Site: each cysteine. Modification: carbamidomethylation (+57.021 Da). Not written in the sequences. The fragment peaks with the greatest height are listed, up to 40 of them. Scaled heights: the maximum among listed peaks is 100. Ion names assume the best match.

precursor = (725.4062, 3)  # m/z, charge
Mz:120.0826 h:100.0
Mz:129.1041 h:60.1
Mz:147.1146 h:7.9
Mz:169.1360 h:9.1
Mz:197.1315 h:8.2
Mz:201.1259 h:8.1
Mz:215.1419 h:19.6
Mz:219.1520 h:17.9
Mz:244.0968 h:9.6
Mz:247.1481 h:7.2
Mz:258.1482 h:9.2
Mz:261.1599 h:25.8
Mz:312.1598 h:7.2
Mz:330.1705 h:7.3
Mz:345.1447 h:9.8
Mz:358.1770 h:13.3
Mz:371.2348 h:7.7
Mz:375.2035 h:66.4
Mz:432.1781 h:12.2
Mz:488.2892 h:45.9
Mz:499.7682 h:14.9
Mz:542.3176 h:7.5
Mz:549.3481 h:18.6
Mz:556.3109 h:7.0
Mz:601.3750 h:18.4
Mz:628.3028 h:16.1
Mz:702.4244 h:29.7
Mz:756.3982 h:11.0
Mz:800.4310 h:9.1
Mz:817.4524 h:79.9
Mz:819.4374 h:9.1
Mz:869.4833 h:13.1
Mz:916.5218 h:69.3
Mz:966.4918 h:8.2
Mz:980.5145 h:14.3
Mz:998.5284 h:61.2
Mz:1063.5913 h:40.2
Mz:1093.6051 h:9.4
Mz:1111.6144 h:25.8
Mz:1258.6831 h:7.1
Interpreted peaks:
120.0826,Imm-F
129.1041,y1-H2O
147.1146,y1
169.1360,int(PV-CO)
197.1315,int(PV)
215.1419,a2
219.1520,int(FV-CO)
244.0968,int(GAD)
247.1481,int(FV)
261.1599,y2
312.1598,int(DTL-H2O)
330.1705,int(DTL)
345.1447,int(TGAD)
358.1770,y3-NH3
371.2348,b3
375.2035,y3
488.2892,y4
499.7682,b10 2+
549.3481,b5-H2O
556.3109,b11 2+
601.3750,y5
702.4244,y6
800.4310,y7-NH3
817.4524,y7
916.5218,y8
980.5145,b10-H2O
998.5284,b10
1063.5913,y9
1093.6051,b11-H2O
1111.6144,b11
1258.6831,b12
Candidates:
- EIKPVSTGADLFVDTLINNK (prob. 99%)
Formula: C97H160N24O32
Share of listed intensity explained: 90%
Backbone bonds with an ion: 11 of 19

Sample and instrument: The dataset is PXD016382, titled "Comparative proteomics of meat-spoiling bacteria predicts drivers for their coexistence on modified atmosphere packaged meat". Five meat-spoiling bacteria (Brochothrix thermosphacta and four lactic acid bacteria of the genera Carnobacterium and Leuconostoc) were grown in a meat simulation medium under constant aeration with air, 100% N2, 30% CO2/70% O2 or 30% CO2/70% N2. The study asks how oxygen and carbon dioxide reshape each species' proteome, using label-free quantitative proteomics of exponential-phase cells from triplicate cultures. The sample: material: bacterial cells; medium: meat simulation medium; time: exponential growth phase. Protease for the digest: trypsin. The instrument in this experiment was Q Exactive HF-X; ions were fragmented by HCD.